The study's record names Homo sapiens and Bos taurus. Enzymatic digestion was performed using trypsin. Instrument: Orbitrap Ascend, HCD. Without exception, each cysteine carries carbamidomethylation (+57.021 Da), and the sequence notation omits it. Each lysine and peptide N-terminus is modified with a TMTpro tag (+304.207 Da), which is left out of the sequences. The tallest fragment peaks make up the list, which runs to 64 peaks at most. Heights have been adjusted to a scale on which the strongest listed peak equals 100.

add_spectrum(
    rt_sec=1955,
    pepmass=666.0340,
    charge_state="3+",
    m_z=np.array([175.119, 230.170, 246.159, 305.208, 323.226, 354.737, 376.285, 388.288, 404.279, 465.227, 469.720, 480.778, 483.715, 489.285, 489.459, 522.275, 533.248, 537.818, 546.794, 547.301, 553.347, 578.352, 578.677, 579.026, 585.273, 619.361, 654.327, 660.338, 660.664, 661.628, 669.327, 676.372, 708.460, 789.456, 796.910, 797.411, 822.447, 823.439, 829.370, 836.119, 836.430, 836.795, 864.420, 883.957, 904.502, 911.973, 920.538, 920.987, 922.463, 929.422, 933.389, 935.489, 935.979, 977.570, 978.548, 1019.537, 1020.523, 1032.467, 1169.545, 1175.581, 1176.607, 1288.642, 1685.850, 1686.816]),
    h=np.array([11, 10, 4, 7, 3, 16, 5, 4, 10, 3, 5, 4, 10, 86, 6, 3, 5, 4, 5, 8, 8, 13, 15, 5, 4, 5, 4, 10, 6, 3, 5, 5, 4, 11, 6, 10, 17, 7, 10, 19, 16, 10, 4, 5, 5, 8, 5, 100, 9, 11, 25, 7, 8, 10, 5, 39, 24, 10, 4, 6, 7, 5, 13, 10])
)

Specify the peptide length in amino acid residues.
It has 13 residues.

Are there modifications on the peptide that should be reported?
Nope.

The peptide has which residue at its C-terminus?
R (arginine).

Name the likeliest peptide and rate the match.
VSQGVEDGPDTKR
Assignment confidence: confident, 99%

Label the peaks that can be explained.
175.119 [y1], 354.737 [y3++], 376.285 [a1], 404.279 [b1], 480.778 [y6-NH3++], 489.285 [y6++], 546.794 [y7++], 619.361 [b3], 708.460 [y3], 796.910 [y12++], 797.411 [y12++ iso1], 904.502 [b6], 920.538 [y5], 977.570 [y6], 1019.537 [b7], 1288.642 [b10]

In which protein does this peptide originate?
SUMO-activating enzyme subunit 1 (SAE1, Q9UBE0, Homo sapiens), residues 184 to 196; number of other genes with the same peptide: 1.

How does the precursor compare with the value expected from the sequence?
Theoretical m/z = 666.0367, thus error = -4.0 ppm.